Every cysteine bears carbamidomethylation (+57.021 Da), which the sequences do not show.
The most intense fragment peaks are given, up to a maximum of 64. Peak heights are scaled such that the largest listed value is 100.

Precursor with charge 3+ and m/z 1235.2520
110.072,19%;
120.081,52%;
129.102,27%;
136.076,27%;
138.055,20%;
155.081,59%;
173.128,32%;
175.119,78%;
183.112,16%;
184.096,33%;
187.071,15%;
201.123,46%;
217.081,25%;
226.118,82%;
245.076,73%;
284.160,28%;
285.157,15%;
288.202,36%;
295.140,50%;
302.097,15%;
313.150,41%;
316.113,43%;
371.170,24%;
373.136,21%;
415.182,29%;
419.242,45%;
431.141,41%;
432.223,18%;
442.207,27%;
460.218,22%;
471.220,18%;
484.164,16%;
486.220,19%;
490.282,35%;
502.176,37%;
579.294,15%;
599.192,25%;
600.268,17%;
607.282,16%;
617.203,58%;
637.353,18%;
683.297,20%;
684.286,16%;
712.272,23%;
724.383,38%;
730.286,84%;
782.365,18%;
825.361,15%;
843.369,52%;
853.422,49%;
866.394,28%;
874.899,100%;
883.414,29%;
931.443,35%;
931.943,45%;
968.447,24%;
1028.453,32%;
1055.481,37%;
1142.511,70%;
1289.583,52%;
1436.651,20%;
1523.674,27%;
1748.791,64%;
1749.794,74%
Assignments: y16 2+ = 874.899, b7 = 730.286, internal PGA = 226.118, y1 = 175.119, y16 13C = 1749.794, b2 = 245.076, y10 = 1142.511, y16 = 1748.791, internal PG = 155.081, b6 = 617.203, y11 = 1289.583, b8 = 843.369, imm(F) = 120.081, y7 = 853.422, internal TV = 201.123, y17 2+ 13C = 931.943, y3 = 419.242, b3 = 316.113, internal PGAS = 313.150, b4 = 431.141, y6 = 724.383, y9 = 1055.481, b5 = 502.176, y2 = 288.202, y17 2+ = 931.443, y4 = 490.282, internal TV-CO = 173.128, b10 = 1028.453, internal GK(succ)E = 415.182, y16-NH3 2+ = 866.394, y13 = 1523.674, a2 = 217.081, b6-H2O = 599.192, y8 = 968.447, b7-H2O = 712.272, internal PGASF = 460.218, internal ADAD = 373.136, y12 = 1436.651, internal AGK(succ)E = 486.220, y5 = 637.353, internal NAGK(succ) = 471.220, internal TV-H2O = 183.112, internal PGASFF = 607.282, b5-H2O = 484.164, internal DAD = 302.097, b8-H2O = 825.361, internal AD = 187.071
Call: DEADADLINAGK(succ)ETVTVLPGASFFSSDESFAMIR, 99%
Elemental formula: C161H247N39O59S; Matched intensity: 82%; Cleavages seen: 23 of 33; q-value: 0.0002; Observed mass: 3702.734 Da; Order taken from the database: D1-E2, N9-A10, G11-V17, P19-A21

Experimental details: Source species: Mus musculus. Brain tissue lysed in urea buffer with nicotinamide and trichostatin A, trypsin-digested, succinyllysine peptides enriched with antibody beads, C18 ZipTip desalting; EASY-nLC 1200 reverse-phase gradient, Q Exactive HF(-X) data-dependent HCD, label-free quantification. Conditions of this sample: strain: C57BL/6; material: brain tissue; treatment: sham (saline injection); time: 3 days after surgery; extract: succinyllysine-enriched peptides. Proteins were digested with trypsin. MS/MS on Q Exactive HF, fragmentation by HCD.